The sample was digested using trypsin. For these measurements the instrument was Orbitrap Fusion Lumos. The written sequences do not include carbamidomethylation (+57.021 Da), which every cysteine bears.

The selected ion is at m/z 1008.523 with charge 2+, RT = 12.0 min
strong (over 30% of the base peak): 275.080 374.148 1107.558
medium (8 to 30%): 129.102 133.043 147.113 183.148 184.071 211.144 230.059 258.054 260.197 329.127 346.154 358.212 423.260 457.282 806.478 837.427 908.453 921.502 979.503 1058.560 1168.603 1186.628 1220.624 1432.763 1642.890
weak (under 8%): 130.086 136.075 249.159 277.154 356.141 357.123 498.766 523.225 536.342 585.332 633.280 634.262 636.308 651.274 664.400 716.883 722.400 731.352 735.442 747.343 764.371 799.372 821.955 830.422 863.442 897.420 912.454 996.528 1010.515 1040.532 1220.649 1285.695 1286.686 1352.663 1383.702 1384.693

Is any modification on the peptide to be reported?
No, there is none to report.

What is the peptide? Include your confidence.
1. CNVPLFVQHDAAQLYLK: confident

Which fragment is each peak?
275.08 [b2], 374.15 [b3], 1642.89 [y14], 1058.56 [y9], 358.21 [internal-PLF], 346.15 [a3], 211.14 [internal-PL], 921.50 [y8], 258.05 [b2-NH3], 423.26 [y3], 1186.63 [y10], 260.20 [y2], 147.11 [y1], 1168.60 [y10-H2O], 1432.76 [y12], 133.04 [a1], 457.28 [internal-VPLF], 183.15 [internal-PL-CO], 806.48 [y7], 129.10 [y1-H2O], 722.40 [internal-PLFVQH], 821.96 [y14 2+], 136.08 [immonium Y], 731.35 [b6], 1285.70 [y11], 536.34 [y4], 130.09 [y1-NH3], 735.44 [y6], 249.16 [internal-LY-CO], 830.42 [b7], 356.14 [b3-H2O], 357.12 [b3-NH3], 277.15 [internal-LY], 716.88 [y12 2+], 664.40 [y5]

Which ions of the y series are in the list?
y1, y2, y3, y4, y5, y6, y7, y8, y9, y10, y11, y12 and y14.

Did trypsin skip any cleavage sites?
No missed sites.

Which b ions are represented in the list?
b2, b3, b6 and b7.

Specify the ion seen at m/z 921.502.
mz=921.502; ion=y8; description=the last 8 residues (DAAQLYLK), charge 1+